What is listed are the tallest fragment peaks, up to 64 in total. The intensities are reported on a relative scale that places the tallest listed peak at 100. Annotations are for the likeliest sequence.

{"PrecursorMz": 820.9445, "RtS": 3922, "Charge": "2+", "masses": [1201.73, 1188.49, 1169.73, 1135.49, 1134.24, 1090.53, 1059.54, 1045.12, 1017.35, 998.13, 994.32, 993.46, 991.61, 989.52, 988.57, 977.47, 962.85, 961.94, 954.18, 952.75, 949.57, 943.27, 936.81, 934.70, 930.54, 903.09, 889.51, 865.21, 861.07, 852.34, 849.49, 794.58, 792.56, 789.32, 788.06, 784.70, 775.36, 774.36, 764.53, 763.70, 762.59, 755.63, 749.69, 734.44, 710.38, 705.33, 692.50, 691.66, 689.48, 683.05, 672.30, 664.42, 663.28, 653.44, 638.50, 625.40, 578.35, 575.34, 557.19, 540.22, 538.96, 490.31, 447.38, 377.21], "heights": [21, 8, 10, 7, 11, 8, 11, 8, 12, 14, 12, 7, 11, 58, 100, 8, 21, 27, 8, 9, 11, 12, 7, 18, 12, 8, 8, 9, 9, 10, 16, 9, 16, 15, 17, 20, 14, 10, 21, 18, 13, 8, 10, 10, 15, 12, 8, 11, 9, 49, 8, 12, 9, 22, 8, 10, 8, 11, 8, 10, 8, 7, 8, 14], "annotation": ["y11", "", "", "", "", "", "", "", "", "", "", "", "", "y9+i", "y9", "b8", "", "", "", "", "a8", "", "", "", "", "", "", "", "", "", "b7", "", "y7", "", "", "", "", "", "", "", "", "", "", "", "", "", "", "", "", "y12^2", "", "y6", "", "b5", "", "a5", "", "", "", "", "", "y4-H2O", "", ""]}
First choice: YIYGK[Formyl]PVQGVAYVR (30%) or another sequence or form (70%)
Precursor neutral mass: 1639.874 Da

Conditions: The sample was taken from Homo sapiens. Experimental condition: material: blood plasma, immunodepleted of 14 abundant proteins. The proteins were cleaved with trypsin. MS/MS on LTQ Orbitrap Elite, fragmentation by CID. Fragment m/z values are accurate only to about 0.5.